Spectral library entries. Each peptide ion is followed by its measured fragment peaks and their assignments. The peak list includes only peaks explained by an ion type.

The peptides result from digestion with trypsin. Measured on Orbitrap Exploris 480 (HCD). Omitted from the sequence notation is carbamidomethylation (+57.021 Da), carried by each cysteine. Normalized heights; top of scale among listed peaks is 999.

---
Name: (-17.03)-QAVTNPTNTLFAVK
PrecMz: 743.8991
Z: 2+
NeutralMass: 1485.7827
peaks:
- {mz: 120.081, intensity: 45, label: "imm(F)"}
- {mz: 129.102, intensity: 66, label: "y1-H2O"}
- {mz: 130.086, intensity: 54, label: "y1-NH3"}
- {mz: 147.113, intensity: 149, label: "y1"}
- {mz: 173.128, intensity: 84, label: "internal VT-CO"}
- {mz: 183.113, intensity: 51, label: "internal VT-H2O"}
- {mz: 198.087, intensity: 52, label: "internal TN-H2O"}
- {mz: 201.123, intensity: 107, label: "internal VT"}
- {mz: 212.104, intensity: 30, label: "internal NP"}
- {mz: 216.098, intensity: 215, label: "internal TN"}
- {mz: 246.181, intensity: 55, label: "y2"}
- {mz: 254.149, intensity: 178, label: "a3"}
- {mz: 282.145, intensity: 191, label: "b3"}
- {mz: 297.155, intensity: 40, label: "internal VTN-H2O"}
- {mz: 315.165, intensity: 32, label: "internal VTN"}
- {mz: 317.218, intensity: 69, label: "y3"}
- {mz: 365.182, intensity: 287, label: "b4-H2O"}
- {mz: 383.192, intensity: 155, label: "b4"}
- {mz: 464.287, intensity: 96, label: "y4"}
- {mz: 479.225, intensity: 69, label: "b5-H2O"}
- {mz: 480.213, intensity: 39, label: "b5-NH3"}
- {mz: 495.784, intensity: 169, label: "y9^2"}
- {mz: 527.282, intensity: 33, label: "internal PTNTL"}
- {mz: 792.459, intensity: 79, label: "y7"}
- {mz: 990.561, intensity: 999, label: "y9"}
- {mz: 1104.607, intensity: 120, label: "y10"}
- {mz: 1205.647, intensity: 36, label: "y11"}
Confidence in the match: 0.99

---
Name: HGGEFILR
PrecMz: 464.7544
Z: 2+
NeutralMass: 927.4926
peaks:
- {mz: 110.071, intensity: 999, label: "imm(H)"}
- {mz: 120.081, intensity: 195, label: "imm(F)"}
- {mz: 167.094, intensity: 54, label: "a2"}
- {mz: 175.119, intensity: 208, label: "y1"}
- {mz: 195.088, intensity: 209, label: "b2"}
- {mz: 455.749, intensity: 104, label: "precursor-H2O^2"}
- {mz: 548.355, intensity: 49, label: "y4"}
- {mz: 734.421, intensity: 214, label: "y6"}
- {mz: 791.442, intensity: 810, label: "y7"}
Confidence in the match: 0.98

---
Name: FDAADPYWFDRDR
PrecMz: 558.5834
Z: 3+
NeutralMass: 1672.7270
peaks:
- {mz: 120.081, intensity: 999, label: "imm(F)"}
- {mz: 136.076, intensity: 215, label: "imm(Y)"}
- {mz: 159.092, intensity: 50, label: "imm(W)"}
- {mz: 175.119, intensity: 238, label: "y1"}
- {mz: 187.072, intensity: 48, label: "internal DA"}
- {mz: 235.108, intensity: 195, label: "a2"}
- {mz: 263.103, intensity: 222, label: "b2"}
- {mz: 334.140, intensity: 72, label: "b3"}
- {mz: 446.251, intensity: 45, label: "y3"}
- {mz: 561.273, intensity: 67, label: "y4"}
- {mz: 577.772, intensity: 598, label: "y8^2"}
- {mz: 670.807, intensity: 61, label: "y10^2"}
- {mz: 706.323, intensity: 264, label: "y11^2"}
- {mz: 763.837, intensity: 156, label: "y12^2"}
Confidence in the match: 0.99

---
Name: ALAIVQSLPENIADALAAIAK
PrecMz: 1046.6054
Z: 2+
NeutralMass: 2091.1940
peaks:
- {mz: 185.129, intensity: 96, label: "b2"}
- {mz: 256.166, intensity: 345, label: "b3"}
- {mz: 331.229, intensity: 43, label: "y3"}
- {mz: 341.254, intensity: 105, label: "a4"}
- {mz: 369.247, intensity: 215, label: "b4"}
- {mz: 440.323, intensity: 43, label: "a5"}
- {mz: 456.281, intensity: 51, label: "y5-NH3"}
- {mz: 468.321, intensity: 104, label: "b5"}
- {mz: 473.309, intensity: 47, label: "y5"}
- {mz: 657.428, intensity: 47, label: "y7"}
- {mz: 665.388, intensity: 59, label: "b7-H2O"}
- {mz: 683.412, intensity: 100, label: "b7"}
- {mz: 772.460, intensity: 64, label: "y8"}
- {mz: 796.487, intensity: 46, label: "b8"}
- {mz: 843.489, intensity: 83, label: "y9"}
- {mz: 1296.711, intensity: 999, label: "y13"}
- {mz: 1409.772, intensity: 99, label: "y14"}
- {mz: 1496.828, intensity: 162, label: "y15"}
- {mz: 1607.878, intensity: 70, label: "y16-NH3"}
- {mz: 1624.879, intensity: 94, label: "y16"}
- {mz: 1723.959, intensity: 77, label: "y17"}
Confidence in the match: 0.99

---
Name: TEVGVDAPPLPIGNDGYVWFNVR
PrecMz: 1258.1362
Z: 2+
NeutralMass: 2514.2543
peaks:
- {mz: 175.119, intensity: 216, label: "y1"}
- {mz: 231.097, intensity: 287, label: "b2"}
- {mz: 308.196, intensity: 385, label: "internal PPL"}
- {mz: 330.166, intensity: 102, label: "b3"}
- {mz: 369.177, intensity: 168, label: "b4-H2O"}
- {mz: 371.195, intensity: 262, label: "internal VGVD"}
- {mz: 387.187, intensity: 361, label: "b4"}
- {mz: 388.233, intensity: 223, label: "y3"}
- {mz: 468.244, intensity: 155, label: "b5-H2O"}
- {mz: 486.254, intensity: 101, label: "b5"}
- {mz: 518.332, intensity: 307, label: "internal PPLPI"}
- {mz: 535.298, intensity: 219, label: "y4"}
- {mz: 583.272, intensity: 187, label: "b6-H2O"}
- {mz: 601.279, intensity: 169, label: "b6"}
- {mz: 644.326, intensity: 213, label: "a7"}
- {mz: 654.314, intensity: 269, label: "b7-H2O"}
- {mz: 672.320, intensity: 423, label: "b7"}
- {mz: 721.377, intensity: 534, label: "y5"}
- {mz: 769.380, intensity: 220, label: "b8"}
- {mz: 820.447, intensity: 197, label: "y6"}
- {mz: 922.478, intensity: 931, label: "y16^2"}
- {mz: 979.513, intensity: 276, label: "b10"}
- {mz: 1040.532, intensity: 386, label: "y8"}
- {mz: 1155.566, intensity: 132, label: "y9"}
- {mz: 1326.622, intensity: 254, label: "y11"}
- {mz: 1327.632, intensity: 403, label: "y11 iso1"}
- {mz: 1536.760, intensity: 999, label: "y13"}
- {mz: 1746.893, intensity: 283, label: "y15"}
- {mz: 1843.958, intensity: 717, label: "y16"}
Confidence in the match: 0.99